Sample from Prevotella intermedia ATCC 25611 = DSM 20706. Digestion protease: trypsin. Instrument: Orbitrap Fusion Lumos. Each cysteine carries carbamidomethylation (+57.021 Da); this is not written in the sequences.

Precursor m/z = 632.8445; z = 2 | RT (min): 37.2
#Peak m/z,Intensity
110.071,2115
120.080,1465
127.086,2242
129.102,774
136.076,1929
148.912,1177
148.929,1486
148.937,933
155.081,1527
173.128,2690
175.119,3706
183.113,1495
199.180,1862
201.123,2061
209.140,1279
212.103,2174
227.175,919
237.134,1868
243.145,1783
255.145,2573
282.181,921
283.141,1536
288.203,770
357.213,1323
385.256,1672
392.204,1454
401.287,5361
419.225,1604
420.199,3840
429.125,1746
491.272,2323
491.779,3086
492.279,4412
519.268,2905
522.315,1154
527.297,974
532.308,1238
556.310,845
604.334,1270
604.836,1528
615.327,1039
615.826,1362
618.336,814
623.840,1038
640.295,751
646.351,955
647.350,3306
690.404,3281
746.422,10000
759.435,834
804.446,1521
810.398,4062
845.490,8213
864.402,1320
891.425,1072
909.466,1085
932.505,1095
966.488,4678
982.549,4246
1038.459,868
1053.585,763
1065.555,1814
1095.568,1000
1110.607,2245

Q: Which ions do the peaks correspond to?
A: H immonium 110.071 | a2 127.086 | b2 155.081 | y1 175.119 | int. IL-CO 199.180 | int. HV-CO 209.140 | b3 212.103 | int. IL 227.175 | int. HV 237.134 | a4 255.145 | b4 283.141 | y2 288.203 | a5 392.204 | y3 401.287 | b5 420.199 | a6 491.272 | y8++ 491.779 | b6 519.268 | y9++ 527.297 | y11++ 604.334 | y11++ isotope 604.836 | b7 618.336 | precursor-H2O++ 623.840 | y5 647.350 | y6 746.422 | y7 845.490 | b9 864.402 | y8 982.549 | y9 1053.585 | y10 1110.607

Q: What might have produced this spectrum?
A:
1. GPGAHVVMDILR (99%)
Probable second peptide in the scan: VTVGVYDINTGK [z=2] - b2 201.123 | b4 357.213 | y4 419.225 | y5 532.308 | y7 810.398 | y8 909.466 | y9 966.488 | y10 1065.555